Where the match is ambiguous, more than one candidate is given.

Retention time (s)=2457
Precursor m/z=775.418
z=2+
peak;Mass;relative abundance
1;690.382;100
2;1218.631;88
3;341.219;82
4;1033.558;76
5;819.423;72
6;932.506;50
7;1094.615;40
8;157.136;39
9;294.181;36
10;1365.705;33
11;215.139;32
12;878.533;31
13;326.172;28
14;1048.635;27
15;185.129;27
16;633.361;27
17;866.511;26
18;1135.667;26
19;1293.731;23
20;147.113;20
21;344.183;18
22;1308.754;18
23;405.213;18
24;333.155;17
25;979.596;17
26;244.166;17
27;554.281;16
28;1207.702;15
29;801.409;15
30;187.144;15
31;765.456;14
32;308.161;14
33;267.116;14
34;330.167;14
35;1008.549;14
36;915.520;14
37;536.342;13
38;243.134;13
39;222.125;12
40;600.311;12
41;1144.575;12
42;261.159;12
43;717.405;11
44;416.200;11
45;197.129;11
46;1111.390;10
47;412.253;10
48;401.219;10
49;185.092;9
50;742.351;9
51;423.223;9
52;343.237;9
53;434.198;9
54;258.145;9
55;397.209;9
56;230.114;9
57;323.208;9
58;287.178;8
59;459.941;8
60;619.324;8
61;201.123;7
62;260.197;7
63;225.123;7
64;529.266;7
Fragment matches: y1 +K = 147.113 | y2 +F = 294.181 | y3 +E = 423.223 | y5 +PL = 633.361 | y6 +G = 690.382 | y7 +E = 819.423 | y8 +I = 932.506 | y9 +T = 1033.558 | y11 +GQ = 1218.631 | y12 +F = 1365.705 | b2 +AL = 185.129 | y3-H2O = 405.213 | y7-H2O = 801.409 | b6-H2O = 600.311 | internal TI-CO = 187.144 | internal TI-H2O = 197.129 | internal TI = 215.139 | internal QT = 230.114 | internal LF = 261.159 | internal FGQ = 333.155 | internal IEGP = 397.209
Rank 1: ALFGQTIEGPLEFK
Chance of being right: 0.99
Modified residues: none | Elemental formula: C73H112N16O21 | Matched intensity: 49% | Neutral mass: 1548.821 Da | Order not fixed by the main ion series: A1-L2, G4-Q5, P10-L11
Probable co-eluting peptide: ELTLDIQNVIAPPK (2+, m/z 775.94): b2 = 243.134 | y2 = 244.166 | y3 = 341.219 | b3 = 344.183 | y4 = 412.253 | y8 = 866.511 | y9 = 979.596 | y10 = 1094.615 | y11 = 1207.702 | y12 = 1308.754

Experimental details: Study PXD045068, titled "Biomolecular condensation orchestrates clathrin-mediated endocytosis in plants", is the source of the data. This one is from Arabidopsis thaliana. Sample details: strain: PSB-D; material: cell suspension culture. Protease used: trypsin. The instrument in this experiment was Q Exactive.